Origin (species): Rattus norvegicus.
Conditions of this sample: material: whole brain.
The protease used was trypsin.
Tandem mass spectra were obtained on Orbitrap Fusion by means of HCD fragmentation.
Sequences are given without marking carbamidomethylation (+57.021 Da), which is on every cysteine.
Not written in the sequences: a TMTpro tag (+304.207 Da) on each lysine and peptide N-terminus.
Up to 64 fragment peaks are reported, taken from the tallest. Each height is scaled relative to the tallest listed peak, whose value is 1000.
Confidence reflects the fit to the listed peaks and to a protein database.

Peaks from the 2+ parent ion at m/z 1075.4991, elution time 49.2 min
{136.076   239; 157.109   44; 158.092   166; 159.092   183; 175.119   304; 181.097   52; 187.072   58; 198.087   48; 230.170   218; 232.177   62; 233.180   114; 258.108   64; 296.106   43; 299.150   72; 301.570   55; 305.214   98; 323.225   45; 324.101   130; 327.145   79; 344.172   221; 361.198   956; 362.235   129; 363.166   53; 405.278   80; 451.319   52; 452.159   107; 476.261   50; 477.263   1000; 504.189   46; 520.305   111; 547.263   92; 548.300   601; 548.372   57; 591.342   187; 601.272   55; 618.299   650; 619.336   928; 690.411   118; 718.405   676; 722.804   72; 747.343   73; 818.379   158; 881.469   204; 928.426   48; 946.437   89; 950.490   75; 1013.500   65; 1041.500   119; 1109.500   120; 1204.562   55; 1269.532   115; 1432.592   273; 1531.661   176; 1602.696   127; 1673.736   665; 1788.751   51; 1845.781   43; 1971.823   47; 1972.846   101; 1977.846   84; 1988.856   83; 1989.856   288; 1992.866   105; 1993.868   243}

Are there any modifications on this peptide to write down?
None to report.

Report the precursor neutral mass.
By the relation M = (m/z − 1.00728) × 2, M is 2148.984 Da.

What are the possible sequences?
* GDAAVYCYQAEAGEWR (99%)

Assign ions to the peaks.
y1 (175.12); y2 (361.20); y4 (547.26); y5 (618.30); y6 (747.34); y7 (818.38); y8 (946.44); y9 (1109.50); y10 (1269.53); y11 (1432.59); y12 (1531.66); y13 (1602.70); y14 (1673.74); y15 (1788.75); b1 (362.24); b2 (477.26); b3 (548.30); b4 (619.34); b5 (718.41); b6 (881.47); b7 (1041.50); b8 (1204.56); y1-H2O (157.11); y1-NH3 (158.09); y2-NH3 (344.17); y5-NH3 (601.27); y8-H2O (928.43); a3 (520.31); a4 (591.34); a5 (690.41); a7 (1013.50); int(DA) (187.07); int(DAA) (258.11); int(YC-CO) (296.11); int(YC) (324.10); int(YQA) (363.17); int(CYQ) (452.16); Imm-Y (136.08); Imm-W (159.09); whole tag (305.21)

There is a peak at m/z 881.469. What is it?
Peak at m/z 881.469, assigned b6: the first 6 residues (GDAAVY), charge 1+.

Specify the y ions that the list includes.
y1, y2, y4, y5, y6, y7, y8, y9, y10, y11, y12, y13, y14 and y15.

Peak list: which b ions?
b1, b2, b3, b4, b5, b6, b7 and b8.

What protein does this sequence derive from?
Kelch repeat and BTB domain containing 11 (Kbtbd11, D4A5J1), residues 329 to 344.